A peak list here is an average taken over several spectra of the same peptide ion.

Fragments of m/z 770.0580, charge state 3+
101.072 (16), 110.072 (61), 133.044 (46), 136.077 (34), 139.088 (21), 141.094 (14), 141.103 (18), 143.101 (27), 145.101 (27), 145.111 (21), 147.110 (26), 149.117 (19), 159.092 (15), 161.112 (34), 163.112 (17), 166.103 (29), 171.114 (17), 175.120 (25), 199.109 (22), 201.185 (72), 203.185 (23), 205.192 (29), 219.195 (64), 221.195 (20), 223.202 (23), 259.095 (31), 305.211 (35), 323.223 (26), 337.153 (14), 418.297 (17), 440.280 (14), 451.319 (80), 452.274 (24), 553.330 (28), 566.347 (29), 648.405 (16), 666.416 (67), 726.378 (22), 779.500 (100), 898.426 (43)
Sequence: [+304.2054]-FTLLPTC[+57.0215]C[+57.0215]LGN[+0.9840]C[+57.0215]DK[+304.2054]
Confidence: firm, 99%
Lower-ranked matches: none close
Molecular formula: C85[13C]14H162N24[15N]2O30S3
Calculated monoisotopic mass: 2307.1523 Da
Share of listed intensity explained: 37%
Bonds covered: 7 of 13
Organism: Escherichia coli
Residues the ladder does not order: F1-T2, P5-L9, G10-N11
Assignments:
  451.319 y1
  566.347 y2
  726.378 y3
  898.426 y5
  553.330 b2
  666.416 b3
  779.500 b4
  648.405 b3-H2O
  133.044 imm. C(cam)
  305.211 tag ion

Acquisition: Organism of origin: Escherichia coli. Fragmentation used: HCD.